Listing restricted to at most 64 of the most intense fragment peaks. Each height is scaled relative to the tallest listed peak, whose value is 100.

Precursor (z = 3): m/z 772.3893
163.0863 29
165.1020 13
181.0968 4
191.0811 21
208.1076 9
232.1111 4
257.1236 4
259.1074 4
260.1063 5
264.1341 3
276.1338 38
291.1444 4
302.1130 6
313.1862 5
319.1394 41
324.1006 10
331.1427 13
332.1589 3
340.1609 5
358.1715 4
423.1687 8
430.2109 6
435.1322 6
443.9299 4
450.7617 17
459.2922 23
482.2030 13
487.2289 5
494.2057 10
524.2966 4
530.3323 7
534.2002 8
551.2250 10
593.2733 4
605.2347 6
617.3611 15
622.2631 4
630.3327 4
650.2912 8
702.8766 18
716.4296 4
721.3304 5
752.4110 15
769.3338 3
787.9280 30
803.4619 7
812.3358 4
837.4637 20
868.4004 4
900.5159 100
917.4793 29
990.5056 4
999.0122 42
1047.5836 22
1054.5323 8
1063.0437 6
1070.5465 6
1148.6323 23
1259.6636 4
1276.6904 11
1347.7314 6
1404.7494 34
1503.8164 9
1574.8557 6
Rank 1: [Carbamyl]-FQYC[Carbamidomethyl]VAVGAQTFPSVSAPSKK (leaning, 80%); else something else (doubtful, 20%)
Matched peaks: a1 = 163.0863, b1 = 191.0811, internal C[Carbamidomethyl]V-CO = 232.1111, internal GAQ = 257.1236, internal C[Carbamidomethyl]V = 260.1063, a2 = 291.1444, b2-NH3 = 302.1130, internal PSK = 313.1862, b2 = 319.1394, internal YC[Carbamidomethyl] = 324.1006, internal C[Carbamidomethyl]VA = 331.1427, internal FPS = 332.1589, internal GAQT = 358.1715, internal YC[Carbamidomethyl]V = 423.1687, internal C[Carbamidomethyl]VAV = 430.2109, y9^2 = 450.7617, y4 = 459.2922, b3 = 482.2030, internal YC[Carbamidomethyl]VA = 494.2057, y10^2 = 524.2966, y5 = 530.3323, internal QYC[Carbamidomethyl]V = 551.2250, y6 = 617.3611, y12-NH3^2 = 630.3327, y14^2 = 702.8766, y7 = 716.4296, y15^2 = 752.4110, y16^2 = 787.9280, y8 = 803.4619, b6 = 812.3358, y17^2 = 837.4637, y9 = 900.5159, y18^2 = 917.4793, y19-NH3^2 = 990.5056, y19^2 = 999.0122, y10 = 1047.5836, y20-NH3^2 = 1054.5323, y20^2 = 1063.0437, y11 = 1148.6323, y12-NH3 = 1259.6636, y12 = 1276.6904, y13 = 1347.7314, y14 = 1404.7494, y15 = 1503.8164, y16 = 1574.8557

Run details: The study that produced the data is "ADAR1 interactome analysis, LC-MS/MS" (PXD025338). The sample is from Homo sapiens. The sample: strain: HEK-293T; material: cells. Digest: trypsin. Fragmentation by HCD; spectra measured on Q Exactive.